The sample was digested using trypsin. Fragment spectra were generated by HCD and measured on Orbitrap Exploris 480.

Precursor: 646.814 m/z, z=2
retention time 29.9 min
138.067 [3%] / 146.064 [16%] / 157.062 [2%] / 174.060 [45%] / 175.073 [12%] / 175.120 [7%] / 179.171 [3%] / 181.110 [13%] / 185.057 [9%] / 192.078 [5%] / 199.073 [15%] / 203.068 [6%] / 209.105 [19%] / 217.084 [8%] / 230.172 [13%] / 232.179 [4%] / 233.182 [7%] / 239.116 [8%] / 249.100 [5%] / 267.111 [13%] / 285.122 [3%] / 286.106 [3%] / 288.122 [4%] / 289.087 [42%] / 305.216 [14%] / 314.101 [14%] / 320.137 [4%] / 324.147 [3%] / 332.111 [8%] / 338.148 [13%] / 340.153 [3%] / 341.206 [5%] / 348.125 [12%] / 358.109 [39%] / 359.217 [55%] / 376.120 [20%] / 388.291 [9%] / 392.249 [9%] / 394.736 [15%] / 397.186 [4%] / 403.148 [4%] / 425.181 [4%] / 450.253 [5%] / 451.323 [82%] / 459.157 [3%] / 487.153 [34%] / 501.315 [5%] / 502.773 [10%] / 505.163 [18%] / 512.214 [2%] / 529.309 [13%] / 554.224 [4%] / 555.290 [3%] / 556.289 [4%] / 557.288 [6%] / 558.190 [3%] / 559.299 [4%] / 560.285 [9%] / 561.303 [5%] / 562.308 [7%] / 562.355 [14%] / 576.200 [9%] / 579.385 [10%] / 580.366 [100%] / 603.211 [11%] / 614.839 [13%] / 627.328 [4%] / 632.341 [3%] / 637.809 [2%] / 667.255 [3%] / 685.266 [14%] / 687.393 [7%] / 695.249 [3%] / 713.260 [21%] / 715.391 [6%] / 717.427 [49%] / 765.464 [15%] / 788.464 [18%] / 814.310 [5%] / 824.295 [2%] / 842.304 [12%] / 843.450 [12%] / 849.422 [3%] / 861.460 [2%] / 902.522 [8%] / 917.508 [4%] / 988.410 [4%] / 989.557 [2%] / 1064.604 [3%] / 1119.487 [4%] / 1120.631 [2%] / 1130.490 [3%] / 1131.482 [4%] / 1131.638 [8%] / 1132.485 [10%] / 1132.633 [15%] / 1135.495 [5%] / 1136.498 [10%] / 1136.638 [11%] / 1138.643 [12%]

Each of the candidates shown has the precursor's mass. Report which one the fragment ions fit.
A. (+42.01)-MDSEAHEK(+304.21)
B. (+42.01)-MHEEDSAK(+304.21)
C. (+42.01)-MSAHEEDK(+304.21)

Which one? A, (+42.01)-MDSEAHEK(+304.21).

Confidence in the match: near certain
Annotated peaks: a(1) 146.064; b(1) 174.060; internal DS-CO 175.073; internal AH-CO 181.110; internal DS-H2O 185.057; internal SE-H2O 199.073; internal DS 203.068; internal AH 209.105; internal SE 217.084; internal HE-CO 239.116; internal HE-H2O 249.100; internal HE 267.111; internal SEA 288.122; b(2) 289.087; whole tag 305.216; internal DSE-H2O 314.101; internal EAH-H2O 320.137; internal DSE 332.111; internal EAH 338.148; a(3) 348.125; b(3)-H2O 358.109; b(3) 376.120; y(4)^2 394.736; internal DSEA 403.148; internal SEAH 425.181; y(5)-H2O^2 450.253; y(1) 451.323; b(4)-H2O 487.153; y(6)^2 502.773; b(4) 505.163; b(5)-H2O 558.190; y(7)^2 560.285; y(2)-H2O 562.355; b(5) 576.200; y(2) 580.366; precursor-H2O^2 637.809; a(6) 685.266; b(6)-H2O 695.249; b(6) 713.260; y(3) 717.427; y(4) 788.464; a(7) 814.310; b(7)-H2O 824.295; b(7) 842.304; y(5) 917.508